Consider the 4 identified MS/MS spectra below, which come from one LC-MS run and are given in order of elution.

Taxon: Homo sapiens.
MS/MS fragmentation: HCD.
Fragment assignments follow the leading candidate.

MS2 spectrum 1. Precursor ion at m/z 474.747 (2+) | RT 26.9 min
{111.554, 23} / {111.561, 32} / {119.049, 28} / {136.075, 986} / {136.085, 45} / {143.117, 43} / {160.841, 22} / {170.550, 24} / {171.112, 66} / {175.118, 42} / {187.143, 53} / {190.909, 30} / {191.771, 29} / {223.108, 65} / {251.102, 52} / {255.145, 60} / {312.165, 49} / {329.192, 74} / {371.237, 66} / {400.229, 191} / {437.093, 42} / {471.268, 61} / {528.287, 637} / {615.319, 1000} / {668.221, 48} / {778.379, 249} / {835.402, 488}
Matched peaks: 175.118 = y1 +R | 329.192 = y3 +GP | 400.229 = y4 +A | 471.268 = y5 +A | 528.287 = y6 +G | 615.319 = y7 +S | 778.379 = y8 +Y | 835.402 = y9 +G | 171.112 = b2 +LG | 255.145 = y2-NH3 | 312.165 = y3-NH3 | 143.117 = a2 | 223.108 = internal YS-CO | 251.102 = internal YS | 136.075 = imm(Y)
Top hit: LGYSGAAGPR
Probability correct: 99%
Runners-up: none close
Chemical formula: C41H65N13O13 | Monoisotopic mass: 947.4825 Da | Taxon: Homo sapiens

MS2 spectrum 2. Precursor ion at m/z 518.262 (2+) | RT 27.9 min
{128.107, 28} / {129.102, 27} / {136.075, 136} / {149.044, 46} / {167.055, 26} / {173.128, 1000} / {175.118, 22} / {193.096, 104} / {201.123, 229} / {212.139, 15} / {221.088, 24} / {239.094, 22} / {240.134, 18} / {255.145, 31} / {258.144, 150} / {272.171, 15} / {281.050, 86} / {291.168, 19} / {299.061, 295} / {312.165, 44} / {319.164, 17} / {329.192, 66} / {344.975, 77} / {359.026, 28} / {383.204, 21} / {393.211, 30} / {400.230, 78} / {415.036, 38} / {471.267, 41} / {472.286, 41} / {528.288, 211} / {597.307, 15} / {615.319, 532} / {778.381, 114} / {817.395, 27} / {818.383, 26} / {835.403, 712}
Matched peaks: 175.118 = y1 +R | 272.171 = y2 +P | 329.192 = y3 +G | 400.230 = y4 +A | 471.267 = y5 +A | 528.288 = y6 +G | 615.319 = y7 +S | 778.381 = y8 +Y | 835.403 = y9 +G | 201.123 = b2 +SL | 258.144 = b3 +G | 255.145 = y2-NH3 | 312.165 = y3-NH3 | 383.204 = y4-NH3 | 597.307 = y7-H2O | 817.395 = y9-H2O | 818.383 = y9-NH3 | 240.134 = b3-H2O | 173.128 = a2 | 136.075 = imm(Y)
Top hit: SLGYSGAAGPR
Probability correct: 99%
Runners-up: none close
Chemical formula: C44H70N14O15 | Monoisotopic mass: 1034.5145 Da | Taxon: Homo sapiens

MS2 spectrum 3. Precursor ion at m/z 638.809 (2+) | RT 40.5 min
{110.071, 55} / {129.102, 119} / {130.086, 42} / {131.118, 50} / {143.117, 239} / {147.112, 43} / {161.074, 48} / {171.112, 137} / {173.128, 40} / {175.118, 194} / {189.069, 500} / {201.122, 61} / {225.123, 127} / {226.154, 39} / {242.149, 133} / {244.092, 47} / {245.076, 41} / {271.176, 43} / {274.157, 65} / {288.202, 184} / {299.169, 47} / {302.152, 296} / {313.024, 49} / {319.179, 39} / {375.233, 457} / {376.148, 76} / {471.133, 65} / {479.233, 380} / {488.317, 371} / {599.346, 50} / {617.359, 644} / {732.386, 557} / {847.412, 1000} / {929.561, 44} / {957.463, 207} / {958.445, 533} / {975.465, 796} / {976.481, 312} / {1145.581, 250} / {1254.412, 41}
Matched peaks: 175.118 = y1 +R | 288.202 = y2 +L | 375.233 = y3 +S | 488.317 = y4 +L | 617.359 = y5 +E | 732.386 = y6 +D | 847.412 = y7 +D | 975.465 = y8 +Q | 1145.581 = y10 +GI | 189.069 = b2 +MG | 302.152 = b3 +I | 271.176 = y2-NH3 | 599.346 = y5-H2O | 957.463 = y8-H2O | 958.445 = y8-NH3 | 479.233 = y8-H2O 2+ | 161.074 = a2 | 274.157 = a3 | 143.117 = internal GI-CO | 171.112 = internal GI | 173.128 = internal LS-CO | 201.122 = internal LS | 242.149 = internal IQ | 244.092 = internal QD | 245.076 = internal DE | 299.169 = internal GIQ
Top hit: MGIQDDELSLR
Probability correct: 99%
Runners-up: none close
Chemical formula: C52H89N15O20S | Monoisotopic mass: 1275.6129 Da | Taxon: Homo sapiens

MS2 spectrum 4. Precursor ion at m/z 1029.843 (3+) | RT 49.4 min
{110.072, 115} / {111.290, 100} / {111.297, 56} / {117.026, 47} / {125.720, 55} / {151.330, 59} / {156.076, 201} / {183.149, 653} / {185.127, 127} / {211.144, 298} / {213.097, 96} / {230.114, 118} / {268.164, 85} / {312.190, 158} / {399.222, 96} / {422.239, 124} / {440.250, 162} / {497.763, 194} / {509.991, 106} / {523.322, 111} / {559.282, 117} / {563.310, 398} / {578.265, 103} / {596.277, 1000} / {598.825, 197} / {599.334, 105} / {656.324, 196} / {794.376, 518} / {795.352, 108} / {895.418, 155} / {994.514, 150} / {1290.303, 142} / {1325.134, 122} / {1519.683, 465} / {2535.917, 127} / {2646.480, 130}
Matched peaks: 156.076 = y1 +H | 213.097 = y2 +G | 596.277 = y6 | 794.376 = y8 +PT | 895.418 = y9 +T | 1519.683 = y15 | 211.144 = b2 +PI | 312.190 = b3 +T | 440.250 = b4 +Q | 656.324 = b6 +SE | 578.265 = y6-H2O | 422.239 = b4-H2O | 994.514 = b10-H2O | 183.149 = a2 | 185.127 = internal LA | 230.114 = internal TQ | 110.072 = imm(H)
Top hit: PITQSELATALALASTPESSSHTPTPGTQGH
Probability correct: 90%
Runners-up: none close
Chemical formula: C131H211N37O49 | Monoisotopic mass: 3086.5156 Da | Taxon: Homo sapiens